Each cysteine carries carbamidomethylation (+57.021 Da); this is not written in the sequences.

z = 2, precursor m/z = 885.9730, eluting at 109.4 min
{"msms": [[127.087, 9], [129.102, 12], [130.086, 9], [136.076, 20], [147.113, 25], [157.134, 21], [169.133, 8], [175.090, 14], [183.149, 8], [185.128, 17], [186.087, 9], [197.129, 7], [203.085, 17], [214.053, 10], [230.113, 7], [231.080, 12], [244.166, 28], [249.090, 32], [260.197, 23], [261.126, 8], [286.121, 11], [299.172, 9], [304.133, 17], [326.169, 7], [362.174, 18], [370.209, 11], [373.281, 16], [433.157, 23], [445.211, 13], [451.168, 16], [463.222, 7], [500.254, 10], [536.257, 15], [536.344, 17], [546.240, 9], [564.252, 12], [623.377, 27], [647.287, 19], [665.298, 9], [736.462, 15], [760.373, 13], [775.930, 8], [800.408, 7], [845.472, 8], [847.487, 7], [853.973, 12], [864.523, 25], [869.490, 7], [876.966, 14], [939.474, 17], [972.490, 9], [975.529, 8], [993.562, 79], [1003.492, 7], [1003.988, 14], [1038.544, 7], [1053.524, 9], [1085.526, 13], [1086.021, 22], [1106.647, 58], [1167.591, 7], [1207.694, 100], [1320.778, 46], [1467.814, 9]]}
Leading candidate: AMTM[Oxidation]LTIEQLSYLLK [99%]
Chemical formula: C79H135N17O24S2 | Error: +0.4 ppm | Protein's organism: Homo sapiens | Residues whose order the peaks leave open: A1-M2
What each peak is: y1-H2O (129.102) | y1-NH3 (130.086) | Imm-Y (136.076) | y1 (147.113) | a2 (175.090) | b2 (203.085) | internal-TM[Oxidation]-H2O (231.080) | internal-TM[Oxidation] (249.090) | y2 (260.197) | internal-M[Oxidation]L (261.126) | b3-H2O (286.121) | b3 (304.133) | internal-TM[Oxidation]L (362.174) | y3 (373.281) | b4-H2O (433.157) | b4 (451.168) | internal-TM[Oxidation]LT (463.222) | b5-CH4SO (500.254) | a5 (536.257) | y4 (536.344) | b5-H2O (546.240) | b5 (564.252) | y5 (623.377) | b6-H2O (647.287) | b6 (665.298) | y6 (736.462) | b7-H2O (760.373) | y13-H2O(2+) (775.930) | y7-NH3 (847.487) | prec-CH4SO(2+) (853.973) | y7 (864.523) | prec-H2O(2+) (876.966) | y8 (993.562) | y9 (1106.647) | y10 (1207.694) | y11 (1320.778) | y12 (1467.814)

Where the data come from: Source species: Homo sapiens. The sample: strain: U2OS; treatment: hydroxyurea; time: 2 h; extract: His10-SUMO-2 conjugate purification (denaturing). The protease here was trypsin. Peptides were fragmented with HCD.